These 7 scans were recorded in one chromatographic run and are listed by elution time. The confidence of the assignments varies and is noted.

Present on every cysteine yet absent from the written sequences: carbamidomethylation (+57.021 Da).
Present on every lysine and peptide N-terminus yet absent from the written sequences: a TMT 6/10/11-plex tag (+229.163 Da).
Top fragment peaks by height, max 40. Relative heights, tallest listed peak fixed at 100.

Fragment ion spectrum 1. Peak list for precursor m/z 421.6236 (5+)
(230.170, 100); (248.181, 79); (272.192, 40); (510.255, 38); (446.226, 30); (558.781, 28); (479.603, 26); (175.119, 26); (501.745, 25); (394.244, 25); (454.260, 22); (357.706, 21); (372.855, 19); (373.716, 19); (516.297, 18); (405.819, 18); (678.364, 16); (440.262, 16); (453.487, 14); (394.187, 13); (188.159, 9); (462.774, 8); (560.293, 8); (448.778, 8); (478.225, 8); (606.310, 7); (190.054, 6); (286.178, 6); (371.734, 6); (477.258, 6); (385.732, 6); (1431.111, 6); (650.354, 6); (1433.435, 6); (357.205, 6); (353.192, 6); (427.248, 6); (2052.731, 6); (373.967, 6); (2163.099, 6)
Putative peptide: unassigned

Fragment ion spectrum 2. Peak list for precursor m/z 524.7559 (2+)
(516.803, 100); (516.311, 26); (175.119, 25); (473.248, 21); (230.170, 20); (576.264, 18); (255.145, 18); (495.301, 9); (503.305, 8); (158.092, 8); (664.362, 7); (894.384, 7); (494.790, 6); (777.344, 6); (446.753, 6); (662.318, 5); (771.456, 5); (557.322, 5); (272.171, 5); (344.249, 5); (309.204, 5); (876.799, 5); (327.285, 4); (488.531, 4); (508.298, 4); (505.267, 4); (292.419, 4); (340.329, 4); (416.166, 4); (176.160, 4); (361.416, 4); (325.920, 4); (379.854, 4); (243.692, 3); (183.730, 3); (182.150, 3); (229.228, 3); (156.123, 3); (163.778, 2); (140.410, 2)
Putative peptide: not identified

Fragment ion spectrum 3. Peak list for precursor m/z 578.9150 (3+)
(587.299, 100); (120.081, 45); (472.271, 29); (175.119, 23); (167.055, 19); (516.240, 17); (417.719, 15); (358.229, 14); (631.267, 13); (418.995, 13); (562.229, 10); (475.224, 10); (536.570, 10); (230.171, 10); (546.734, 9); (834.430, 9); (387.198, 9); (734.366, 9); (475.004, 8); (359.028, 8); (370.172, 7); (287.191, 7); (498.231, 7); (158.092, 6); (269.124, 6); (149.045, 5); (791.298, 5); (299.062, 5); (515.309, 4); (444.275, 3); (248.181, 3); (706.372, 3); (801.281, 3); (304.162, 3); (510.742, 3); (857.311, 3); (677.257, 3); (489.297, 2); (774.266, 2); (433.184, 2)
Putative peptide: unassigned

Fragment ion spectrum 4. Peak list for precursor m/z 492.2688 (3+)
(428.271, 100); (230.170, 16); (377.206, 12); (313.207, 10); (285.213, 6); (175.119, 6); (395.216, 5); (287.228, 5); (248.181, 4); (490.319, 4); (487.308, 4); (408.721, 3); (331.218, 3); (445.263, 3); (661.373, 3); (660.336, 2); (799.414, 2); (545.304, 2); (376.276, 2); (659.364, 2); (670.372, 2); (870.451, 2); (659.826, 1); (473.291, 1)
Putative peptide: GASVDRDLQER - leaning, 75%
Fragment ions: 175.119 y1 | 230.170 whole tag | 408.721 y6²⁺ | 445.263 b3 | 545.304 y4 | 659.364 b5 | 660.336 y5 | 799.414 y6-NH3

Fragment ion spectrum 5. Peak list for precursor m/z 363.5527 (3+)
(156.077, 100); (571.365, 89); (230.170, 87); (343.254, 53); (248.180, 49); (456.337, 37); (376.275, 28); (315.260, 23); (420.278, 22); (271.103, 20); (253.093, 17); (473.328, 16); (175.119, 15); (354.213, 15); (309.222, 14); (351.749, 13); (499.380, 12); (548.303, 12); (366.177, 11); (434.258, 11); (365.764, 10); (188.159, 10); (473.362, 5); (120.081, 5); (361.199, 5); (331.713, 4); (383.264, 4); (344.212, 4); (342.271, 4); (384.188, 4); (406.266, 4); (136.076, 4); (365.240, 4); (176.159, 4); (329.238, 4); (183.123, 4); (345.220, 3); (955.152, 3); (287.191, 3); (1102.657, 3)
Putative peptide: not identified

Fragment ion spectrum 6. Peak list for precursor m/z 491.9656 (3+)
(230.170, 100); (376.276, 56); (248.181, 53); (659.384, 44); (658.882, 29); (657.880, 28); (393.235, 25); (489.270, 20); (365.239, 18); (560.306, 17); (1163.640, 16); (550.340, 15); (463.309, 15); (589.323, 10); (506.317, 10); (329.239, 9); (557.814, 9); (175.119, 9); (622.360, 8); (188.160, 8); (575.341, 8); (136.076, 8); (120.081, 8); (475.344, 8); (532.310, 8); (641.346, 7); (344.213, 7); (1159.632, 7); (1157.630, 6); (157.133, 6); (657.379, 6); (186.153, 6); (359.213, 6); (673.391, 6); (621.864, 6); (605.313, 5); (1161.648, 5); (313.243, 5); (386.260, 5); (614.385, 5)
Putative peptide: unassigned

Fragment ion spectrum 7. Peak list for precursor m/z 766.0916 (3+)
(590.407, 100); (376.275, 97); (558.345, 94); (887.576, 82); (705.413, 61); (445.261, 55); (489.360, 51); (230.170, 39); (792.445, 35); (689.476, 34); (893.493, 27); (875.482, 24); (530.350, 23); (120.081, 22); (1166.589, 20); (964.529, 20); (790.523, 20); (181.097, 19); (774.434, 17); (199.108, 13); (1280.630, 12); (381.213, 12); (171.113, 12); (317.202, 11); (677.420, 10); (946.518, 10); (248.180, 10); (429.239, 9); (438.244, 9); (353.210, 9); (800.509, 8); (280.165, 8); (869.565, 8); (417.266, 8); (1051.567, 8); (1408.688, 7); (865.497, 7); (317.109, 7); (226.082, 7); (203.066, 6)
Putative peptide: unknown

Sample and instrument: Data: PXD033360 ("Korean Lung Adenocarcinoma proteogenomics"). Sampled organism(s): Homo sapiens. Proteins were proteolysed with trypsin. MS/MS on Q Exactive, fragmentation by HCD.